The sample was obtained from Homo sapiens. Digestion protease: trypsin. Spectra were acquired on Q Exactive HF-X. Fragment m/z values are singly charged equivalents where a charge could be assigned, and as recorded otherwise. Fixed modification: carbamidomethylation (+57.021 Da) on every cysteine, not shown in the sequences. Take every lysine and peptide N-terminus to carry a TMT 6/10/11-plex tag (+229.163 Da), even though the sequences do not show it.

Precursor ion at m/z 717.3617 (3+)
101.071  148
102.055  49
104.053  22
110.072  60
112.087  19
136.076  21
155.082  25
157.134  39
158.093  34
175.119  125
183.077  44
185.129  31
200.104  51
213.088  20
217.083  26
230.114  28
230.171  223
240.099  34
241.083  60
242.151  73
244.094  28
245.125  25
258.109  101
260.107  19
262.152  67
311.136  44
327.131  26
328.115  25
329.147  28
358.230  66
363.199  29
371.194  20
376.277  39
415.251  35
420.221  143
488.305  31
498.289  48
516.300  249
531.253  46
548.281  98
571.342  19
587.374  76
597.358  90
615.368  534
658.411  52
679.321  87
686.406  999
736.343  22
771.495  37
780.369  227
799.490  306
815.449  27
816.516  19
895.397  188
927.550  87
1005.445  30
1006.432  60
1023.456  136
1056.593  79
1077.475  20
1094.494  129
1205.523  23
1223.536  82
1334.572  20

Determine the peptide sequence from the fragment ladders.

A precursor at m/z 717.3617 with charge 3+ means a neutral mass of 2149.063 Da.

Take water plus a proton (19.018) as the start and read the y series from the C-terminus:
y1 175.119: +156.101 = R
y2 262.152: +87.033 = S
y3 363.199: +101.047 = T
y4 420.221: +57.022 = G
y5 548.281: +128.060 = Q
y6 679.321: +131.040 = M
y7 780.369: +101.048 = T
y8 895.397: +115.028 = D
y9 1023.456: +128.059 = Q
y10 1094.494: +71.038 = A
y11 1223.536: +129.042 = E
From the end of the y ladder to the whole peptide (MH+): 926.53 = a gap, left open

Here is the b series, read from the N-terminus and starting from a proton (1.007):
b1 358.230: +357.223 = Q with the terminal +229.16
b2 415.251: +57.021 = G
b3 516.300: +101.049 = T
b4 615.368: +99.068 = V
b5 686.406: +71.038 = A
b6 799.490: +113.084 = L/I
b7 927.550: +128.060 = Q
b8 1056.593: +129.043 = E

The spectrum matches QGTVALQEAQDTMQGTSR, whose calculated mass is 2149.064 Da. Telling L from I takes more than these masses.

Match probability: 0.99
Assigned peaks:
y1: 175.119
y2: 262.152
y3: 363.199
y4: 420.221
y5: 548.281
y6: 679.321
y7: 780.369
y8: 895.397
y9: 1023.456
y10: 1094.494
y11: 1223.536
b1: 358.230
b2: 415.251
b3: 516.300
b4: 615.368
b5: 686.406
b6: 799.490
b7: 927.550
b8: 1056.593
y1-NH3: 158.093
y2-NH3: 245.125
y5-NH3: 531.253
y9-H2O: 1005.445
y9-NH3: 1006.432
y10-NH3: 1077.475
y11-H2O: 1205.523
y12-NH3: 1334.572
b3-H2O: 498.289
b4-H2O: 597.358
a3: 488.305
a4: 587.374
a5: 658.411
a6: 771.495
AL-CO internal: 157.134
AL internal: 185.129
AQ internal: 200.104
DT internal: 217.083
QE-CO internal: 230.114
QE-H2O internal: 240.099
LQ internal: 242.151
QD internal: 244.094
QE internal: 258.109
MQ internal: 260.107
QEA-H2O internal: 311.136
QEA internal: 329.147
LQE internal: 371.194
Q immonium: 101.071
E immonium: 102.055
M immonium: 104.053
R-NH3 immonium: 112.087
cleaved tag: 230.171